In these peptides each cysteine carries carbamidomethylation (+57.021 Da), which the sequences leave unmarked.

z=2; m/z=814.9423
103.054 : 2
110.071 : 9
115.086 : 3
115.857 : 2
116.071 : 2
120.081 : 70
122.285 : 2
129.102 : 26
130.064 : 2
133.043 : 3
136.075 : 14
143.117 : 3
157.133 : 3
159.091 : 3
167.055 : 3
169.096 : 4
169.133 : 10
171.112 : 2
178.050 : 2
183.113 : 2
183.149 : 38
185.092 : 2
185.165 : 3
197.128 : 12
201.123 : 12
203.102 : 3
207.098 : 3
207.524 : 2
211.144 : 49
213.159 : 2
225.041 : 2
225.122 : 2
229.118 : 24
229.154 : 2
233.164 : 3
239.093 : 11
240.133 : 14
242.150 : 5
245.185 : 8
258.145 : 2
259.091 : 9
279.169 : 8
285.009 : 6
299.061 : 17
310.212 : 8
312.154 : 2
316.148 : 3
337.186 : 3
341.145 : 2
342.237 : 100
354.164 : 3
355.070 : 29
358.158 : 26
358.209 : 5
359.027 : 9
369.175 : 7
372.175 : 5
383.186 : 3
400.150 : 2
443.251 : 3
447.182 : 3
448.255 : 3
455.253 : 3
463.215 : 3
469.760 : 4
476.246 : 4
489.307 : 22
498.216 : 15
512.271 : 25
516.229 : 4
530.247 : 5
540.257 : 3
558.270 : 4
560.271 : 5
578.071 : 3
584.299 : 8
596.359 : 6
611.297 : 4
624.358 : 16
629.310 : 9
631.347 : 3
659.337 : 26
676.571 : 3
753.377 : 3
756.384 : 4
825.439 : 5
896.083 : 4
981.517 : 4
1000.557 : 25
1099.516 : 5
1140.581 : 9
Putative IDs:
1. VEELSAPVLSDFPLL (confident, 99%)
Error: -0.5 ppm
Explained intensity: 46%
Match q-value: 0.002
Species: Mus musculus
Neutral mass: 1627.870 Da
Interpreted peaks: 120.081 imm. F, 201.123 a2, 229.118 b2, 245.185 y2, 310.212 internal PVL, 316.148 internal LSD, 342.237 y3, 354.164 internal EEL-H2O, 358.158 b3, 358.209 internal FPL, 372.175 internal EEL, 463.215 internal LSDF, 489.307 y4, 512.271 internal PVLSD, 540.257 b5-H2O, 558.270 b5, 611.297 b6-H2O, 629.310 b6, 659.337 internal PVLSDF, 825.439 b8, 1000.557 y9, 1140.581 b11

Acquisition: The sample analysed here came from Mus musculus. Sample details: extract: 80% acetonitrile supernatant, HLB solid phase extraction, reduced and alkylated peptides. Sample preparation did not include digestion with a protease. Acquisition was done on Q Exactive.